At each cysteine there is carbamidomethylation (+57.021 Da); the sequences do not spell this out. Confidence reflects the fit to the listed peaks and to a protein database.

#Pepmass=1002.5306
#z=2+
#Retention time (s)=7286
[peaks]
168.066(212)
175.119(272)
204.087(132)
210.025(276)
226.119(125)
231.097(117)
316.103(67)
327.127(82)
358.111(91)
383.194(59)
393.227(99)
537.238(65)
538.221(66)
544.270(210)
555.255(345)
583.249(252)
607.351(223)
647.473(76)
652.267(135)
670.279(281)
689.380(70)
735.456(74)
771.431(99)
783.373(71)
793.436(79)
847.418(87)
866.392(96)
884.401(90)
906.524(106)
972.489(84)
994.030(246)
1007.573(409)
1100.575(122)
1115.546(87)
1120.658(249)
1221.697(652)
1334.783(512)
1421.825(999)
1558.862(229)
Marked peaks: y1 at 175.119; y3 at 393.227; y5 at 607.351; y6 at 793.436; y7 at 906.524; y8 at 1007.573; y9 at 1120.658; y10 at 1221.697; y11 at 1334.783; y12 at 1421.825; y13 at 1558.862; b2 at 231.097; b5 at 583.249; b6 at 670.279; b7 at 783.373; b8 at 884.401; y13-NH3++ at 771.431; b3-H2O at 327.127; b6-H2O at 652.267; b8-H2O at 866.392; a5 at 555.255; precursor-NH3++ at 994.030
Interpretation: TENTHSLTLTLWTLAFR
Probability correct: 0.99
Mods: none; Elemental formula: C91H142N24O27; Explained intensity: 75%; Bonds covered: 12 of 16; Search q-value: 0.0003; Protein match: Apolipoprotein B-100 (apoba, A0A1S3SQ44); Measured neutral mass: 2003.047 Da

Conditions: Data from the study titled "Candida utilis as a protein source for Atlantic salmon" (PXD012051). The sample originates from Salmo salar. Sample conditions: material: blood plasma. Protease used: trypsin. Acquisition was done on Q Exactive.